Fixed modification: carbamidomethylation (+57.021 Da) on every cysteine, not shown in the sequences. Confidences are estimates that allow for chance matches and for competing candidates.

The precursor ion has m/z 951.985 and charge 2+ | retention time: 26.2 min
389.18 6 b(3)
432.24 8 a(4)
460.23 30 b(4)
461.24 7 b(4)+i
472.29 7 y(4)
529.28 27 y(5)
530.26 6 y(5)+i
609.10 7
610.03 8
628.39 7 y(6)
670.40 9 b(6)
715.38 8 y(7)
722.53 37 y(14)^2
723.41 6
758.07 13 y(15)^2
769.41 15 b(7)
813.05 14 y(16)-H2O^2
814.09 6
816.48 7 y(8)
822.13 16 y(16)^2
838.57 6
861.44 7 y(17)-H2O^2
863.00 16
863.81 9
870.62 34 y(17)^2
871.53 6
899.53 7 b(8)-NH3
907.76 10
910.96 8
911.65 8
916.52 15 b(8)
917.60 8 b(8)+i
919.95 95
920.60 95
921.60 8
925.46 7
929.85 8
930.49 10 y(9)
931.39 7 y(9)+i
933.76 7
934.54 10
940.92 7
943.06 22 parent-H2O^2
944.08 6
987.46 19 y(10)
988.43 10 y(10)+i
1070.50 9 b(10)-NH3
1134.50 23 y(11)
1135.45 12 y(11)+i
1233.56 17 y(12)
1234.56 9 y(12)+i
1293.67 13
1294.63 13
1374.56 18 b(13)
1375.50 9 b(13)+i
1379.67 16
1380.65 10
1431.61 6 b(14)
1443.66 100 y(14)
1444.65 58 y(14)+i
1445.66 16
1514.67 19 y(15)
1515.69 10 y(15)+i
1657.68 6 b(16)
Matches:
#1 YPQAPIVM[+15.9949]GNTSVGPEVK: 99%
Modified residues: oxidation on M8 | Molecular formula: C84H135N21O27S | Theoretical neutral mass: 1901.9557 Da | Measured neutral mass: 1901.955 Da | Residues whose order the peaks leave open: P5-I6, P15-E16, V17-K18

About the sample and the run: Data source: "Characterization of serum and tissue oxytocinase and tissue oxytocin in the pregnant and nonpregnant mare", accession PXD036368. organism=Equus caballus. Proteolytic enzyme: trypsin. The mass spectrometer used for acquisition was Orbitrap Fusion. Low-resolution MS/MS; allow 0.5 m/z on fragment masses.